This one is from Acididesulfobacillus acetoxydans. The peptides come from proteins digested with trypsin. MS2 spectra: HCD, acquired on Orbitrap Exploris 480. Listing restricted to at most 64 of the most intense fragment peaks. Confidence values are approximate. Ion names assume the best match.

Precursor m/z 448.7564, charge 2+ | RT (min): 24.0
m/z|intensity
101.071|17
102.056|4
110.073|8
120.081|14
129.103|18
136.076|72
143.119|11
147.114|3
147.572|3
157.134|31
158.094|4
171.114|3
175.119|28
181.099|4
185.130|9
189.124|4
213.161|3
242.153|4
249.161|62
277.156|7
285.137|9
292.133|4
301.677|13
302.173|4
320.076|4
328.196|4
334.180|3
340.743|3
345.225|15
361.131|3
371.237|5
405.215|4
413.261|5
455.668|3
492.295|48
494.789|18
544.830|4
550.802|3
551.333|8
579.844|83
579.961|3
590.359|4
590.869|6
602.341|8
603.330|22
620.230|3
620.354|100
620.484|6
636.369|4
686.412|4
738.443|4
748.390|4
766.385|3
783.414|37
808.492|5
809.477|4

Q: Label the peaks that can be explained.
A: y5 at 620.354; immonium Y at 136.076; a2 at 249.161; y4 at 492.295; y6 at 783.414; y1 at 175.119; y5-NH3 at 603.330; immonium Q at 101.071; y3 at 345.225; immonium F at 120.081; GI-CO internal at 143.119; b2 at 277.156; y1-NH3 at 158.094; y3-NH3 at 328.196; YQ internal at 292.133; b3 at 405.215; GI internal at 171.114; y6-NH3 at 766.385

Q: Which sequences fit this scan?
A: LYQFGIR
Confidence in the match: confident, 99%

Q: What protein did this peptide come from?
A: Agmatinase (DEACI_0579, A0A8S0X3B3), residues 171 to 177.